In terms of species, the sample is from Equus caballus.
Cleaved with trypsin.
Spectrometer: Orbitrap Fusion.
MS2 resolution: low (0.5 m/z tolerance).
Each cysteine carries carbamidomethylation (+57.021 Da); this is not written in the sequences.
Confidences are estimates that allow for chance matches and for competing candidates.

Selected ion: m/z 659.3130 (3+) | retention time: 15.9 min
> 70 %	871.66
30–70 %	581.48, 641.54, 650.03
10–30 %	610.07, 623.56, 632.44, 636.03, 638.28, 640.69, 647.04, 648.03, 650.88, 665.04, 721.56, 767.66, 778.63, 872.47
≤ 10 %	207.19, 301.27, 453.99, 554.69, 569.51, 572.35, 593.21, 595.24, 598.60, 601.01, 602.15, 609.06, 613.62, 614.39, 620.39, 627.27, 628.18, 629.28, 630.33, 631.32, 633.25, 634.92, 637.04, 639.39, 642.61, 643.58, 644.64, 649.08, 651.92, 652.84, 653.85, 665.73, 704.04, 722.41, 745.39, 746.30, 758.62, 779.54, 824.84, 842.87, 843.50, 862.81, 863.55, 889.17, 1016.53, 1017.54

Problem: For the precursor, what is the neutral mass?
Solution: 1974.917 Da, where the mass equals 3 times (m/z − 1.00728).

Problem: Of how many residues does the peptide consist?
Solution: 17 amino acid residues.

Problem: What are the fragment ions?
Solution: 871.66 [y15(2+)], 581.48 [y15(3+)], 636.03 [y16(3+) or y10(2+)], 665.04 [y11(2+)], 778.63 [y13(2+) or y6], 721.56 [y12(2+)], 627.27 [y10-H2O(2+)], 207.19 [a2], 630.33 [b6-H2O], 842.87 [y14(2+)]

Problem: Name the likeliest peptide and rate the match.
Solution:
* AYGENIGYSDKDRFQGR, almost certain, 99%

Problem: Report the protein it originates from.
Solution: Sodium/potassium-transporting ATPase subunit beta (ATP1B1, F6PN44), residues 278 to 294 (other genes whose proteins hold it: 1).